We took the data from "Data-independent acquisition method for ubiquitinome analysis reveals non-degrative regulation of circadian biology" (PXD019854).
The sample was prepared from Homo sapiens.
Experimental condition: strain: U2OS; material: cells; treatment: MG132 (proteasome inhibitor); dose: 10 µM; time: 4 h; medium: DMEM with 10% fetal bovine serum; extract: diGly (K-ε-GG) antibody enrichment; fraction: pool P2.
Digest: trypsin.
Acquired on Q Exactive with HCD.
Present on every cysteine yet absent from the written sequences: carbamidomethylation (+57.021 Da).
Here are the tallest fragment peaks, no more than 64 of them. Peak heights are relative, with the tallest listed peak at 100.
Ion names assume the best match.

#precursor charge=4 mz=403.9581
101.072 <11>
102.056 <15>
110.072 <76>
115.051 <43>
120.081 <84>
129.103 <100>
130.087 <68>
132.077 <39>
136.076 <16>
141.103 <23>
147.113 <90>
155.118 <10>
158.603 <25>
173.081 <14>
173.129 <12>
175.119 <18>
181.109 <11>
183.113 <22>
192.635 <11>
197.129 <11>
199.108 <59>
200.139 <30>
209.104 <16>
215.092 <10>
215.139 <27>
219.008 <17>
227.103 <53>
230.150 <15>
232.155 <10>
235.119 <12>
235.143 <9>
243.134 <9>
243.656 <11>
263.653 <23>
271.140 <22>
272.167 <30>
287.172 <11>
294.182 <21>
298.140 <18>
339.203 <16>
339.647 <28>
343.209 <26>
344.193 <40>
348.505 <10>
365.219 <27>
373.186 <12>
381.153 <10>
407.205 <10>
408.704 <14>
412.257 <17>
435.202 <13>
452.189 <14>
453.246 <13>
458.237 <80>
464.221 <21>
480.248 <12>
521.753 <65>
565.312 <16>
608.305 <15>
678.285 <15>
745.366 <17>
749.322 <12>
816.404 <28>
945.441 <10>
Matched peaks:
  129.103 y1-H2O
  147.113 y1
  120.081 immonium F
  458.237 b3
  110.072 immonium H
  130.087 y1-NH3
  521.753 y9(2+)
  199.108 int. PE-CO
  227.103 int. PE
  344.193 b2
  816.404 y7
  365.219 y3
  183.113 y3(2+)
  464.221 y8-H2O(2+)
  294.182 y2
  298.140 int. PEA
  745.366 y6
  209.104 int. AH
  678.285 int. PEAHQD
  608.305 y5
  102.056 immonium E
  452.189 int. AHQD
  408.704 y7(2+)
  435.202 int. PEAH
  373.186 y6(2+)
  480.248 y4
  101.072 immonium Q
  181.109 int. AH-CO
  945.441 y8
  381.153 int. HQD
ID: TK[GG]NIPEAHQDAFK (0.99)
Modified residues: a diglycine remnant of ubiquitin on K2; Elemental formula: C70H109N21O23; Calculated monoisotopic mass: 1611.8005 Da; Error: +1.7 ppm; Explained intensity: 63%; Bond coverage: 11 of 12; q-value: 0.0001; From protein: ATP-dependent zinc metalloprotease YME1L1 (YME1L1, Q96TA2); Location: 257-269; Order not fixed by the main ion series: T1-K2